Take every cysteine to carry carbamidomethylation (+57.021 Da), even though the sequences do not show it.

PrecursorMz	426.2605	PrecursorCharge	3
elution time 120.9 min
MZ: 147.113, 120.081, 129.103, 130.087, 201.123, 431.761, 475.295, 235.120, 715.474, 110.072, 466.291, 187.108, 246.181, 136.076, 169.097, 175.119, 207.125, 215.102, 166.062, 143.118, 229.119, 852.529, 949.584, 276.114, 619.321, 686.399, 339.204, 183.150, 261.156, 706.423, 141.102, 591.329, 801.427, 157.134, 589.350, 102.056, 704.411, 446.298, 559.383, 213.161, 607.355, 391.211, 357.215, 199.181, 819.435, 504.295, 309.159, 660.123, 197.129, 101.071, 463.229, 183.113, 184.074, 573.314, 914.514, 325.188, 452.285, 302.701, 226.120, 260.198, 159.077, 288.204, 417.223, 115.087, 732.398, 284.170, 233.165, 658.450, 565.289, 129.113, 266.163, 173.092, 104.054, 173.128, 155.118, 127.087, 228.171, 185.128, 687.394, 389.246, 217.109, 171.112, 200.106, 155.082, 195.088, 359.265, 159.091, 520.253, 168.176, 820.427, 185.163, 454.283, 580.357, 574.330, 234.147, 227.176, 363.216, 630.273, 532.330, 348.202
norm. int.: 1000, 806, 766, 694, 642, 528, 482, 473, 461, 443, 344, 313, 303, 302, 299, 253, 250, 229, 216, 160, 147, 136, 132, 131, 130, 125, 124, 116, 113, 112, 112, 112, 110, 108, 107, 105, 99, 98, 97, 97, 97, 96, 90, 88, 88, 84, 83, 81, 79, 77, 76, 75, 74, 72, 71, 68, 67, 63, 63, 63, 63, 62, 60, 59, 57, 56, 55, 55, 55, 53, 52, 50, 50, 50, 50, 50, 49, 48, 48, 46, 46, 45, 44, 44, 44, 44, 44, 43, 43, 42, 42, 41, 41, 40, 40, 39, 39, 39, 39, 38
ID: VDLPHGVISLVK (prob. 0.99)
Modifications: none
Chemical formula: C59H101N15O16
Calculated mass: 1275.7551 Da
Precursor error: +3.6 ppm
Intensity explained: 43%
Taxon: Caenorhabditis elegans
Observed mass: 1275.760 Da
Residues whose order the peaks leave open: none
Peak annotations: 147.11 = y1+, 129.10 = y1-H2O+, 130.09 = y1-NH3+, 475.30 = y9++, 715.47 = y7+, 110.07 = imm H, 466.29 = y9-H2O++, 187.11 = a2+, 246.18 = y2+, 215.10 = b2+, 852.53 = y8+, 949.58 = y9+, 619.32 = b6+, 591.33 = a6+, 589.35 = y11++, 446.30 = y4+, 559.38 = y5+, 391.21 = internal PHGV, 357.22 = internal GVIS, 504.30 = internal PHGVI, 463.23 = internal DLPH, 658.45 = y6+, 228.17 = y2-H2O+, 359.27 = y3+, 348.20 = internal LPH

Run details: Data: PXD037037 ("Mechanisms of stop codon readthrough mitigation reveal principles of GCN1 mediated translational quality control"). Species listed for the study: Caenorhabditis elegans and Homo sapiens. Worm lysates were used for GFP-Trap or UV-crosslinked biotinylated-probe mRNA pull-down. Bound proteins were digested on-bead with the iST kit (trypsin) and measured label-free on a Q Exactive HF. The proteins underwent trypsin digestion. MS instrument: Q Exactive HF | fragmentation: HCD.